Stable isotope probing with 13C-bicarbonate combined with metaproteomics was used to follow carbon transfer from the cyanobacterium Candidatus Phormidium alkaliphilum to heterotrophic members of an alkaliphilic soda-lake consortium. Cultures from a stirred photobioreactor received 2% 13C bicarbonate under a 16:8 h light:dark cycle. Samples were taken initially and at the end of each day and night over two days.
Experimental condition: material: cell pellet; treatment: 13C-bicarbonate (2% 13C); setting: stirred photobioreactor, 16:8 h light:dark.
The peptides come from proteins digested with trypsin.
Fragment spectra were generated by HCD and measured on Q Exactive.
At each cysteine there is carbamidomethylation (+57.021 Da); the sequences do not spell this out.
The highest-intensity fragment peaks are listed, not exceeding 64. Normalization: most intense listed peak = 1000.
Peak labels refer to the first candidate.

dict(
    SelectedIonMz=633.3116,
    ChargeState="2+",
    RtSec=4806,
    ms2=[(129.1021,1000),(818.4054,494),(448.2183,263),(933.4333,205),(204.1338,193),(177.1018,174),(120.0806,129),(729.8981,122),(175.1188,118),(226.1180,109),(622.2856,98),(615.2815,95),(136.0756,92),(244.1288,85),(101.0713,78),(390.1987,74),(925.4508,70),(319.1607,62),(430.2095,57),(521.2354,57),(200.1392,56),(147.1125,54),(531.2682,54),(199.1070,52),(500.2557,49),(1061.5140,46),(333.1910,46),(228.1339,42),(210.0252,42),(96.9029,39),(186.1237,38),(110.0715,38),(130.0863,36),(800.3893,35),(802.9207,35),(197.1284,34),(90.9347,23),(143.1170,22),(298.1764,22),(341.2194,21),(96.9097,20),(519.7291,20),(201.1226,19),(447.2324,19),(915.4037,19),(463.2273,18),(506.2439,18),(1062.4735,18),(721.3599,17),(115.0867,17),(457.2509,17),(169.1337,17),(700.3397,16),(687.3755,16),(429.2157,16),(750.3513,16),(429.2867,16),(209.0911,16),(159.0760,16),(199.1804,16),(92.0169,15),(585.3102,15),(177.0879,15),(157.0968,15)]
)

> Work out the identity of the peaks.
120.0806 is immonium F; 129.1021 is y1-H2O; 130.0863 is y1-NH3; 147.1125 is y1; 169.1337 is int. PV-CO; 177.1018 is a2; 186.1237 is y2-H2O; 197.1284 is int. PV; 201.1226 is int. VT; 204.1338 is y2; 244.1288 is int. KD; 298.1764 is int. PVT; 319.1607 is y3; 333.1910 is b3; 390.1987 is y4; 429.2157 is int. PVTM; 430.2095 is b4-H2O; 448.2183 is b4; 500.2557 is int. PVTMA; 521.2354 is y5; 531.2682 is y10^2+; 615.2815 is int. PVTMAD; 622.2856 is y6; 721.3599 is y7; 800.3893 is y8-H2O; 818.4054 is y8; 933.4333 is y9

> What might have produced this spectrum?
GFKDPVTMADGK
How sure: 99%

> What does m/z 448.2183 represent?
m/z 448.2183 is labelled b4, which refers to the first 4 residues (GFKD), charge 1+.

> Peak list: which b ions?
b3 and b4.

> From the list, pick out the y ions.
y1, y2, y3, y4, y5, y6, y7, y8, y9 and y10.